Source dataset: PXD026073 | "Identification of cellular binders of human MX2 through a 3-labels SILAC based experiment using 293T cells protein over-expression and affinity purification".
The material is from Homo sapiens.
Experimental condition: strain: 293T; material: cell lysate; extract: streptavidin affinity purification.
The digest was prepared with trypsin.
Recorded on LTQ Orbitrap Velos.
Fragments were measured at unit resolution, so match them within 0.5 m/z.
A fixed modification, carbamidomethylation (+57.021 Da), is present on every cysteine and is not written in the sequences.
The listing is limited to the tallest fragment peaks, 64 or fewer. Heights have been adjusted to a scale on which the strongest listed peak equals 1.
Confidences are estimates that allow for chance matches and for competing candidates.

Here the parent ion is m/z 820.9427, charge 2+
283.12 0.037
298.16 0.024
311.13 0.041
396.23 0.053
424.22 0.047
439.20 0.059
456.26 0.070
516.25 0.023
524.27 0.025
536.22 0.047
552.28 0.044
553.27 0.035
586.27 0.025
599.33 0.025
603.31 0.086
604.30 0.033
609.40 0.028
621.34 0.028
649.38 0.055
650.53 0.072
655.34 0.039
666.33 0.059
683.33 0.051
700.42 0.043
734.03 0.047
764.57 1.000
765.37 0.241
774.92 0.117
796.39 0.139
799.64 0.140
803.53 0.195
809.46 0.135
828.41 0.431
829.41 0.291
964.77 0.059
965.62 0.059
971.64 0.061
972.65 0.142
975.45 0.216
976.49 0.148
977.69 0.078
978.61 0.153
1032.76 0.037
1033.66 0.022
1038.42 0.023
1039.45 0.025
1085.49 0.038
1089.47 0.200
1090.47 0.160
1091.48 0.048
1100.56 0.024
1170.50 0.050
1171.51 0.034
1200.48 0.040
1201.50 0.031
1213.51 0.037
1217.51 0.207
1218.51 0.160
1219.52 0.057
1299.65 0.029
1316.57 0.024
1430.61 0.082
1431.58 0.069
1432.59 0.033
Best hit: LPGGVQNFPQFSALR[Label:13C(6)15N(4)]
Match probability: 99%
Modifications: a heavy SILAC label on R15 | Backbone bonds with an ion: 10 of 14 | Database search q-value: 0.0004 | Species: Homo sapiens | Order not fixed by the main ion series: P9-Q10, S12-A13, L14-R15
Interpreted peaks:
* 298.16 = y2+
* 456.26 = y4+
* 603.31 = y5+
* 828.41 = y7+
* 975.45 = y8+
* 1089.47 = y9+
* 1217.51 = y10+
* 609.40 = y10++
* 1316.57 = y11+
* 1430.61 = y13+
* 764.57 = y14++
* 424.22 = b5+
* 552.28 = b6+
* 666.33 = b7+
* 1038.42 = b10+
* 439.20 = y4-NH3+
* 586.27 = y5-NH3+
* 1200.48 = y10-NH3+
* 1299.65 = y11-NH3+
* 796.39 = b8-NH3+
* 396.23 = a5+
* 524.27 = a6+
* 604.30 = y5+ iso1
* 829.41 = y7+ iso1
* 976.49 = y8+ iso1
* 1090.47 = y9+ iso1
* 1201.50 = y10-NH3+ iso1
* 1218.51 = y10+ iso1
* 1431.58 = y13+ iso1